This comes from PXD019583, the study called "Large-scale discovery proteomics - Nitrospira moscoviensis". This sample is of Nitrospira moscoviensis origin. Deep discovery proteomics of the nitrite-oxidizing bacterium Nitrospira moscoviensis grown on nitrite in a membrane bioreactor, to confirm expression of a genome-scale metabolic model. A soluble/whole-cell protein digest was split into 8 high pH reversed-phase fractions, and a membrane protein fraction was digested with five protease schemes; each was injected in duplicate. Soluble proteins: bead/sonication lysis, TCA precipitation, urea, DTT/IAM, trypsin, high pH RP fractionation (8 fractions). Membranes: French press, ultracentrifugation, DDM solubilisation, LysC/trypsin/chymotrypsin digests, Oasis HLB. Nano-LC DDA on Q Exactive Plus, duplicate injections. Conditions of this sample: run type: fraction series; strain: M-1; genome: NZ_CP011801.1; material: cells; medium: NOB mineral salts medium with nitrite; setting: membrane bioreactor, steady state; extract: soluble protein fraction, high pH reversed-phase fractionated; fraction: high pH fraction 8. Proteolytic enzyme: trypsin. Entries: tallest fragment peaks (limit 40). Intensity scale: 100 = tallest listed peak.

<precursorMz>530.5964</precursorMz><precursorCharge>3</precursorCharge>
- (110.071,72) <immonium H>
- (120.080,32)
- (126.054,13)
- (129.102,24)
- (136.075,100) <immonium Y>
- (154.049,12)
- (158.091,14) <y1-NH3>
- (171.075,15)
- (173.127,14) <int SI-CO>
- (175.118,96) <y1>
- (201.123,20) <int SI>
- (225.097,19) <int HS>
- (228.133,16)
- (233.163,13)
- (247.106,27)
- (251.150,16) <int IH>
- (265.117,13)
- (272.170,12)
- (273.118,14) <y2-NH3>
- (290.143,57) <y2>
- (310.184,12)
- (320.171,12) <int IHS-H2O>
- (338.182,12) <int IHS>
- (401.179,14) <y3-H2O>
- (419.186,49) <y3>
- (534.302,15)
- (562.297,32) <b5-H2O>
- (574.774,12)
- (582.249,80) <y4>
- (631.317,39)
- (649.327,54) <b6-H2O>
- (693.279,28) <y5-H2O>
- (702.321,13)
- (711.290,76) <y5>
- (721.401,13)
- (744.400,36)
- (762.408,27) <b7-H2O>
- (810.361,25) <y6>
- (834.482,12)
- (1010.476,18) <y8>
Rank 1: ESIIHSLVEYEDR
Posterior probability: 99%
Modifications: none
Chemical formula: C69H108N18O25
Calculated mass: 1588.7733 Da
Backbone bonds with an ion: 7 of 12
Protein match: 1-deoxy-D-xylulose 5-phosphate reductoisomerase (dxr, A0A0K2GA35)
Protein positions: 241-253
Taxon: Nitrospira moscoviensis
Order not fixed by the main ion series: E1-H5, S6-L7